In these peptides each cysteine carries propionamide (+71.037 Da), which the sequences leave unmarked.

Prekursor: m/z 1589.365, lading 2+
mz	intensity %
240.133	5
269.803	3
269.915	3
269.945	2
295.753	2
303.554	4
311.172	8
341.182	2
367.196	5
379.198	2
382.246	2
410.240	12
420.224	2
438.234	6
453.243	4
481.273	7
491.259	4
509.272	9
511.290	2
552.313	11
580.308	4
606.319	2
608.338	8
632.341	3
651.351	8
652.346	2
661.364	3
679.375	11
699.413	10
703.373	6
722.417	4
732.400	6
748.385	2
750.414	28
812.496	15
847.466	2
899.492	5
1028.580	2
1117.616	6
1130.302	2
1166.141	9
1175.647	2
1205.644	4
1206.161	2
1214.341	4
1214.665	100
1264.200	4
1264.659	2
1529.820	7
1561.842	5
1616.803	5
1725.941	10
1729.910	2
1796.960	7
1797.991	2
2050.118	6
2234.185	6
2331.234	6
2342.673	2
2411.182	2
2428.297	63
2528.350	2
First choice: AAPTPAAAVPPPSPGVAPVPTGVFTDIPISNIR, probability 0.99
PTMs: none
Calculated mass: 3176.7234 Da
Share of listed intensity explained: 81%
Bonds covered: 17 of 32
Protein: Dihydrolipoyllysine-residue acetyltransferase component of pyruvate dehydrogenase complex (DLAT, P11180)
Residues: 397-429
Order not shown by the fragments: A1-P3, P12-S13, P14-V16, P18-V19, P20-V23, T25-D26, P28-R33
Identified fragments: 240.13 [b3], 311.17 [internal-PAAA], 341.18 [b4], 367.20 [internal-APTP], 379.20 [internal-PPPS], 410.24 [a5], 420.22 [b5-H2O], 438.23 [b5], 481.27 [a6], 491.26 [b6-H2O], 509.27 [b6], 552.31 [a7], 580.31 [b7], 651.35 [b8], 699.41 [y6], 722.42 [a9], 732.40 [b9-H2O], 750.41 [b9], 812.50 [y7], 847.47 [b10], 1028.58 [y9], 1117.62 [y22^2], 1166.14 [y23^2], 1175.65 [y10], 1205.64 [y24-H2O^2], 1206.16 [y24-NH3^2], 1214.67 [y24^2], 1264.20 [y25^2], 1264.66 [b15-H2O], 1529.82 [y14], 1725.94 [y16], 1796.96 [y17], 2050.12 [y20], 2234.19 [y22], 2331.23 [y23], 2428.30 [y24]

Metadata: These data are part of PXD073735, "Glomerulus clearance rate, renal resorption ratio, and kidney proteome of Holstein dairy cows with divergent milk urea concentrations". Organism: Bos taurus. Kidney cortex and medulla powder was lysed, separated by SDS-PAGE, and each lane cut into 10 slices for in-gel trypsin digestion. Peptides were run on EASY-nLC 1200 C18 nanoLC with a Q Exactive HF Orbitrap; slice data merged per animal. The sample: strain: German Holstein; material: kidney cortex and medulla; medium: total mixed ration, 15% crude protein. Proteins were proteolysed with trypsin. Mass spectrometer used: Q Exactive HF.